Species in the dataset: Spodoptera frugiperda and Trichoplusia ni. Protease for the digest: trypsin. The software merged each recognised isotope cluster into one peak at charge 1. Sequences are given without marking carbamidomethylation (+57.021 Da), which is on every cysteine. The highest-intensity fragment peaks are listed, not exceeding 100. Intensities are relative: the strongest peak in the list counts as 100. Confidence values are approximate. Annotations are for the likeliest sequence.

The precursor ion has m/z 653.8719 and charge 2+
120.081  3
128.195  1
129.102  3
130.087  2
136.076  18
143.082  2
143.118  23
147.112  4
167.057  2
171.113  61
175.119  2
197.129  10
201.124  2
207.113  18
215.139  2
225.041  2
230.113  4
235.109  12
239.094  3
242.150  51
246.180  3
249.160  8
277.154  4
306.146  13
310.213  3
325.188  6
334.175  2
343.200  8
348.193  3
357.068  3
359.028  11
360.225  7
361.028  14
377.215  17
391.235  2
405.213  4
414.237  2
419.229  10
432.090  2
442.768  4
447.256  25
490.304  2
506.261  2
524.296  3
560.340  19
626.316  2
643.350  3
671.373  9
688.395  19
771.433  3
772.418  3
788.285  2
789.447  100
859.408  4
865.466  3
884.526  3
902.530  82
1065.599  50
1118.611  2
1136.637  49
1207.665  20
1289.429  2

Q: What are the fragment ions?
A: 147.11 y1 +K; 246.18 y2 +V; 360.23 y3 +N; 447.26 y4 +S; 560.34 y5 +L; 688.40 y6 +Q; 789.45 y7 +T; 902.53 y8 +L; 1065.60 y9 +Y; 1136.64 y10 +A; 1207.67 y11 +A; 171.11 b2 +VA; 242.15 b3 +A; 405.21 b4 +Y; 129.10 y1-H2O; 130.09 y1-NH3; 343.20 y3-NH3; 671.37 y6-NH3; 771.43 y7-H2O; 772.42 y7-NH3; 884.53 y8-H2O; 442.77 y8-H2O++; 524.30 y9-H2O++; 1118.61 y10-H2O; 143.12 a2; 377.22 a4; 143.08 internal-AA; 197.13 internal-LT-H2O; 201.12 internal-LS; 207.11 internal-AY-CO; 215.14 internal-LT; 230.11 internal-TQ; 235.11 internal-AY; 249.16 internal-YL-CO; 277.15 internal-YL; 306.15 internal-AAY; 348.19 internal-AYL; 414.24 internal-LSNV; 419.23 internal-AAYL; 506.26 internal-YLTQ; 136.08 imm. Y

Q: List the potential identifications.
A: VAAYLTQLSNVK (firm)